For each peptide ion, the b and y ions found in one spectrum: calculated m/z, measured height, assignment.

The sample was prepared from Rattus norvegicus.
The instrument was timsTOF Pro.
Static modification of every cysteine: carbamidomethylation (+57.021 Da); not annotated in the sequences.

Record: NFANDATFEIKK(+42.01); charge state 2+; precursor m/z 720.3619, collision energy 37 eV
262.119 999 "b2"
317.218 841 "y2"
333.156 758 "b3"
430.302 391 "y3"
447.199 766 "b4"
559.345 566 "y4"
562.226 608 "b5"
706.413 724 "y5"
734.310 641 "b7"
807.461 491 "y6"
878.498 558 "y7"
881.379 575 "b8"
993.525 366 "y8"
1107.568 674 "y9"
1178.605 191 "y10"

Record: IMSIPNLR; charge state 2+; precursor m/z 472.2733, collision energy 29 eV
245.132 226 "b2"
288.203 265 "y2"
499.299 310 "y4"
542.301 219 "b5"
612.383 306 "y5"
699.415 999 "y6"
830.455 362 "y7"

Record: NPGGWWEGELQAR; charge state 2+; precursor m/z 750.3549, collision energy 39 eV
269.124 551 "b3"
326.146 488 "b4"
487.299 168 "y4"
512.225 392 "b5"
616.341 536 "y5"
673.363 448 "y6"
698.305 623 "b6"
802.405 999 "y7"
827.347 536 "b7"
988.485 543 "y8"
1013.411 384 "b9"
1174.564 679 "y9"
1231.585 320 "y10"
1288.607 208 "y11"